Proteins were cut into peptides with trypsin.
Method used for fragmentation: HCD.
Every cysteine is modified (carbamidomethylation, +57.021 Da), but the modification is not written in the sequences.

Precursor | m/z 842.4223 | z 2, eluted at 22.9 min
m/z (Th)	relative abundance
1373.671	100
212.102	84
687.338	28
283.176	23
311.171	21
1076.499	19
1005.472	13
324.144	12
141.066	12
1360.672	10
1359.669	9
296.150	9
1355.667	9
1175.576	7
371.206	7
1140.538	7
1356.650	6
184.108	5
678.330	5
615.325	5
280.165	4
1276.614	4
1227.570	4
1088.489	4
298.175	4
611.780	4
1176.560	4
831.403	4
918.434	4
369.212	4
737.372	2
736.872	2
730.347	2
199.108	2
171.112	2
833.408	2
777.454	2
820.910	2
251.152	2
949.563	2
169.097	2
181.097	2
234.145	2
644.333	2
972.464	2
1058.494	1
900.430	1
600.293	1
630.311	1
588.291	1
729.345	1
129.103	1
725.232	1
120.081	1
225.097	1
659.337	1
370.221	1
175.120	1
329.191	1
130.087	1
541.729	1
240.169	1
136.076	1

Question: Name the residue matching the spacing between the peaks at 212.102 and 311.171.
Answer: They sit 99.069 apart, and that matches valine (V) (residue mass 99.068).

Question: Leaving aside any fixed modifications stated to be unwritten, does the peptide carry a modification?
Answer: Yes, carbamylation on the N-terminus.

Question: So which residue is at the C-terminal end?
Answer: Lysine, K.

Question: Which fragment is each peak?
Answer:
- y1-H2O, 129.103
- y1-NH3, 130.087
- b1, 141.066
- int. AV, 171.112
- int. PT-H2O, 181.097
- a2, 184.108
- int. PT, 199.108
- b2, 212.102
- int. HS, 225.097
- y2, 234.145
- int. LH, 251.152
- int. VPT-H2O, 280.165
- a3, 283.176
- int. VPT, 298.175
- b3, 311.171
- int. AVPT, 369.212
- y3, 371.206
- y11^2, 588.291
- y5, 615.325
- y13-H2O^2, 678.330
- y13^2, 687.338
- y6, 730.347
- y14^2, 736.872
- y14^2+i, 737.372
- y7, 831.403
- parent-H2O^2, 833.408
- y8-H2O, 900.430
- y8, 918.434
- y9, 1005.472
- y10-H2O, 1058.494
- y10, 1076.499
- y11, 1175.576
- y12, 1276.614
- y13-H2O, 1355.667
- y13-NH3, 1356.650
- y13, 1373.671

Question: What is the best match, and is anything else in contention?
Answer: [Carbamyl]-PAVPTVASSTDMLHSK (99%)